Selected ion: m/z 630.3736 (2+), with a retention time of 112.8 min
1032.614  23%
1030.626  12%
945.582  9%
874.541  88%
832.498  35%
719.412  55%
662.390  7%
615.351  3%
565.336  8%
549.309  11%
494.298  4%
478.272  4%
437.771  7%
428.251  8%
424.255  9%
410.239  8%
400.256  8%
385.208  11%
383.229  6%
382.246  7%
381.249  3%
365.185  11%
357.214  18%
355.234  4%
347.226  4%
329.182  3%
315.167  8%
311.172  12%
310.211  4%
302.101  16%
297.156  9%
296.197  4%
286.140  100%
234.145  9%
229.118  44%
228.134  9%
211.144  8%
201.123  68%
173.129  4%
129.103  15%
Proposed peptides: {"AGVSLLGLALMSK": "confident, 99%"}
PTMs: none; Formula: C56H102N14O16S; Mass error: +0.6 ppm; Protein match: UDP-N-acetylglucosamine 1-carboxyvinyltransferase (murA, A0A3S6QMN6); Residues: 374-386; Organism: Liquorilactobacillus hordei; Stretches of unproven order: A1-V3, S12-K13
What each peak is: y2 234.145; y3 365.185; y4 478.272; y5 549.309; y6 662.390; y7 719.412; y8 832.498; y9 945.582; y10 1032.614; b3 228.134; b4 315.167; b5 428.251; y1-H2O 129.103; b4-H2O 297.156; b5-H2O 410.239; a5 400.256; internal-LGLA 355.234; internal-GVSL 357.214

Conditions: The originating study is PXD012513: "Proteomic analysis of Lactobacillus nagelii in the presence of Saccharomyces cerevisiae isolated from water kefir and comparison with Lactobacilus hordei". Cultures TCA-precipitated, acetone washed, urea lysis with glass-bead disruption, DTT reduction, chloroacetamide alkylation, trypsin digestion, C18 desalting; nanoLC C18 120 min gradient on Q Exactive HF, data-dependent HCD, label-free. Recorded for this sample: organism: Liquorilactobacillus hordei; strain: TMW 1.1822; material: whole culture cells; treatment: none (single culture); time: 10 hour; medium: water kefir medium. Proteolytic enzyme: trypsin. Precursors were fragmented using HCD; instrument: Q Exactive HF.